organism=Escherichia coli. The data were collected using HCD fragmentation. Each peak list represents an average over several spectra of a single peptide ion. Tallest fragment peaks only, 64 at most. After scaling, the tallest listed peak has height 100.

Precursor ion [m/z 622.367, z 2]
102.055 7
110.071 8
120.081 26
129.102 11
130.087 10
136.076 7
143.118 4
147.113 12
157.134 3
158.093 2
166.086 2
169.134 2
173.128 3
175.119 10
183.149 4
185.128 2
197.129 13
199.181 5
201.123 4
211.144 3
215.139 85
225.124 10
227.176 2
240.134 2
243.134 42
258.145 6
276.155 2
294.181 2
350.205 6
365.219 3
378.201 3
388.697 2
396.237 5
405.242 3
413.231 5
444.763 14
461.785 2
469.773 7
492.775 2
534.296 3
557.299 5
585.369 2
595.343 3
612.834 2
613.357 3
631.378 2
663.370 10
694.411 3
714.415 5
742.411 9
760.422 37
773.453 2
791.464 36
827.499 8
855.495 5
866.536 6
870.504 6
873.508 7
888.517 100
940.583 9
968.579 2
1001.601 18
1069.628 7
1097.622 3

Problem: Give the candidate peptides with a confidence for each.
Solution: ELLPPVALLEK with a sodium ion in place of a proton (+21.982 Da) (unlocalised)
Match probability: 0.99

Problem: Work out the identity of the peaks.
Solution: 147.113 y1 +K; 595.343 y5; 694.411 y6 +V; 791.464 y7 +P; 396.237 y7(2+); 888.517 y8 +P; 444.763 y8(2+); 1001.601 y9 +L; 243.134 b2 +EL; 1097.622 b10; 129.102 y1-18; 130.087 y1-17; 773.453 y7-18; 870.504 y8-18; 225.124 b2-18; 631.378 b6-18; 102.055 a1; 215.139 a2; 1069.628 a10; 613.357 parent-18(2+); 157.134 AL-28 internal; 169.134 PV-28 internal; 183.149 LP-28 internal; 185.128 AL internal; 197.129 PV internal; 199.181 LL-28 internal; 211.144 LP internal; 227.176 LL internal; 294.181 PPV internal; 365.219 PPVA internal; 378.201 LLE(na) internal

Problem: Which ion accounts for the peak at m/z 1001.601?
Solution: The signal at m/z 1001.601 is annotated y9: the last 9 residues (LPPVALLEK), charge 1+.